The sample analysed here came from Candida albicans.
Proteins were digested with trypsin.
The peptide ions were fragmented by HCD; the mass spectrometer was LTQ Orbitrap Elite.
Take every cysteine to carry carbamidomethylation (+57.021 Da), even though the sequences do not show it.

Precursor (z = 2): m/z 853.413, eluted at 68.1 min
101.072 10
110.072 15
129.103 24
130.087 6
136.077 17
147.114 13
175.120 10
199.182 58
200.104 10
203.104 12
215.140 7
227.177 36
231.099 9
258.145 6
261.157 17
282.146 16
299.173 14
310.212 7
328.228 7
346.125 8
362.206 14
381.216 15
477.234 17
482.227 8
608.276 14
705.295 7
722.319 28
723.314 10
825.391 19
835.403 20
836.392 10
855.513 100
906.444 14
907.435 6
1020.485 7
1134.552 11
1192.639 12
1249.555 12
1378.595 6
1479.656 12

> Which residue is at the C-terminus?
K = lysine.

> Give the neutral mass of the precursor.
The calculation (m/z − 1.00728) × 2 returns 1704.811 Da.

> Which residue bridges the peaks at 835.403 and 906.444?
Between the peaks lies a gap of 71.041, matching alanine (A), for which the residue mass is 71.037.

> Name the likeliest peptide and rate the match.
LLTEDNNALNMDTNK, 99%

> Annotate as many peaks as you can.
129.103	y1-H2O+
130.087	y1-NH3+
147.114	y1+
199.182	a2+
203.104	int TE-CO
215.140	int LT
227.177	b2+
231.099	int TE
261.157	y2+
299.173	int NAL
310.212	b3-H2O+
328.228	b3+
346.125	int TED
362.206	y3+
477.234	y4+
608.276	y5+
705.295	y6-NH3+
722.319	y6+
835.403	y7+
906.444	y8+
1020.485	y9+
1249.555	y11+
1378.595	y12+
1479.656	y13+